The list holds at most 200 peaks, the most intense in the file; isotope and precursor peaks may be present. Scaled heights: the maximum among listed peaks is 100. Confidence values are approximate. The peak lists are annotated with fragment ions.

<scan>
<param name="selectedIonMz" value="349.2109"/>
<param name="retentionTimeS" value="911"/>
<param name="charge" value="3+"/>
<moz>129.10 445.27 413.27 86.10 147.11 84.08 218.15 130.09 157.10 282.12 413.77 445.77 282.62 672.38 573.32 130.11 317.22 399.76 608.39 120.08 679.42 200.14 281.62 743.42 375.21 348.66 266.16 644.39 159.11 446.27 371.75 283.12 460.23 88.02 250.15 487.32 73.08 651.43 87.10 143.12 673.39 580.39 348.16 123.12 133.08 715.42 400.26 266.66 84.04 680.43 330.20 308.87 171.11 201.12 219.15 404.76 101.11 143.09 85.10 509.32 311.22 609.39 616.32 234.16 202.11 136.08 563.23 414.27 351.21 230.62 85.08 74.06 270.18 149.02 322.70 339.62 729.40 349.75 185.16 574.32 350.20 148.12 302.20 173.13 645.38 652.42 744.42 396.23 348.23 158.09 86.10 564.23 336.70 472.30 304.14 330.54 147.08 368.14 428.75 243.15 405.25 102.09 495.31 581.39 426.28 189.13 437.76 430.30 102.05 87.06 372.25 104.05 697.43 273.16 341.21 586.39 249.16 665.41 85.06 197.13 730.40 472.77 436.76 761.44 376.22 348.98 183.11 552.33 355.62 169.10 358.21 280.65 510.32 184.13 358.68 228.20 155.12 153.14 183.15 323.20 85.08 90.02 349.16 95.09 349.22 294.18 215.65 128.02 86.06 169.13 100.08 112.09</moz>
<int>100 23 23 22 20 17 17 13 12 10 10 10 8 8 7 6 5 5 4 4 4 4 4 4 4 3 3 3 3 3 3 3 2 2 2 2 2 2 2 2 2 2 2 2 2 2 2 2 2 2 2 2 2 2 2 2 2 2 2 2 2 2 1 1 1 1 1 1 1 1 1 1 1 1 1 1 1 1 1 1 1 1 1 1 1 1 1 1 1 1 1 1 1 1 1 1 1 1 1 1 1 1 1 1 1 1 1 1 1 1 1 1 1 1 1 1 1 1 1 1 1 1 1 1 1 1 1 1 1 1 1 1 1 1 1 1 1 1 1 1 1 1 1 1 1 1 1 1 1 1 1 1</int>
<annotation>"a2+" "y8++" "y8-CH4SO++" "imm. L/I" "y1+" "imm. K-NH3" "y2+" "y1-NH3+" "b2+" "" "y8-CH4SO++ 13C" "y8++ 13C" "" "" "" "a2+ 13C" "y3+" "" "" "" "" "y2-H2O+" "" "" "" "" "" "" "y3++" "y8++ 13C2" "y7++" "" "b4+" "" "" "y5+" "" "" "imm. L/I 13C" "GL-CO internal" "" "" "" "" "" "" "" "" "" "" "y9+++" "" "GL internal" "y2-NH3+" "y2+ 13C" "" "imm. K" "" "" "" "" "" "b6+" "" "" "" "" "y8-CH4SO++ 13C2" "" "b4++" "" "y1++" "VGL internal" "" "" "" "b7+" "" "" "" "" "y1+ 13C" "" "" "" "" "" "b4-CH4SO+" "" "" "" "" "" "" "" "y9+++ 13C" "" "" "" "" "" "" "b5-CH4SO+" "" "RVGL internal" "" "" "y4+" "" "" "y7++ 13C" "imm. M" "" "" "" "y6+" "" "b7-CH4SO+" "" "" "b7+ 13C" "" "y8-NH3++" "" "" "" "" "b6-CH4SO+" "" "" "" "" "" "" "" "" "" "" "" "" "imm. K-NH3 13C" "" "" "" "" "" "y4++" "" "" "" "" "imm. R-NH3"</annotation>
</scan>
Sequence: GVM[+15.9949]RVGLVAK
Probability: 99%
Mods: oxidation on M3
Monoisotopic mass: 1044.6114 Da
Share of listed intensity explained: 65%
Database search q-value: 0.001
Neutral mass: 1044.611 Da
Residues the ladder does not order: none

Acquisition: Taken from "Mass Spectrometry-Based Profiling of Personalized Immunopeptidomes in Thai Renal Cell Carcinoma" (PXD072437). This one is from Homo sapiens. Immunopeptidomes of renal cell carcinoma tumours from 13 patients were profiled to find tumour-specific HLA class I ligands and neoantigens. Patient exome sequencing gave personalised protein databases. Peptides were identified by database search and de novo sequencing, and each tumour's peptides were fractionated and run as a fraction series. Conditions of this sample: material: kidney tumour tissue; clinical group: renal cell carcinoma; extract: HLA class I immunopeptides (W6/32 immunoprecipitation); fraction: 2. Protease treatment was omitted before the peptides were measured. Mass spectrometer used: Q Exactive HF.